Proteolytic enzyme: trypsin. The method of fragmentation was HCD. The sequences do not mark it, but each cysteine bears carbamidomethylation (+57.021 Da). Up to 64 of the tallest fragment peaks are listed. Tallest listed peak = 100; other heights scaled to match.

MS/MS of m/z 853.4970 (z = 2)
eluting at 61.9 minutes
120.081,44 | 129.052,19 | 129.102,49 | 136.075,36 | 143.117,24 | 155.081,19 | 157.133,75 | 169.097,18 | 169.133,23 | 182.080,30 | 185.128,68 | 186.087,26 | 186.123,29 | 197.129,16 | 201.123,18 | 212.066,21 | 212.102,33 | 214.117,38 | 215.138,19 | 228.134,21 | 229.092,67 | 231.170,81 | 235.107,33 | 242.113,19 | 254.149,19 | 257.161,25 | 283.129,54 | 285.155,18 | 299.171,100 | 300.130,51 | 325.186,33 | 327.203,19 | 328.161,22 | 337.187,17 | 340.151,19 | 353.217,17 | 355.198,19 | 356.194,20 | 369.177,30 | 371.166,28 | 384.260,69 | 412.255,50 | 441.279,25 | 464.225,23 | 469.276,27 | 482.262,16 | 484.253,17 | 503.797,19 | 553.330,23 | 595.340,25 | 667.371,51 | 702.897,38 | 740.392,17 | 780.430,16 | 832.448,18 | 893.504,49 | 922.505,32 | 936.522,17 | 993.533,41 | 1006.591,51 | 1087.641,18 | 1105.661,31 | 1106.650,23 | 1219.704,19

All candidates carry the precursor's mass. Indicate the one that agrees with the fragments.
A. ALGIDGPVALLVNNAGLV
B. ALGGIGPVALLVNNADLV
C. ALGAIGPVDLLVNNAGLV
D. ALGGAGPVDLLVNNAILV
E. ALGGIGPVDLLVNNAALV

(E)
Count the b and y ions that match: 2 for A, 5 for B, 2 for C, 3 for D and 10 for E.

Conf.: confident
Annotated peaks: y2 = 231.170; b2 = 185.128; b4 = 299.171; b5 = 412.255; b6 = 469.276; b9 = 780.430; b10 = 893.504; b11 = 1006.591; b12 = 1105.661; b13 = 1219.704; b12-H2O = 1087.641; a2 = 157.133; a5 = 384.260; a6 = 441.279; int. LGG = 228.134; int. GPV = 254.149; int. GGIG = 285.155; int. NNA = 300.130; int. GIGP = 325.186; int. LVN = 327.203; int. VNN = 328.161; int. GPVD = 369.177; int. NNAA = 371.166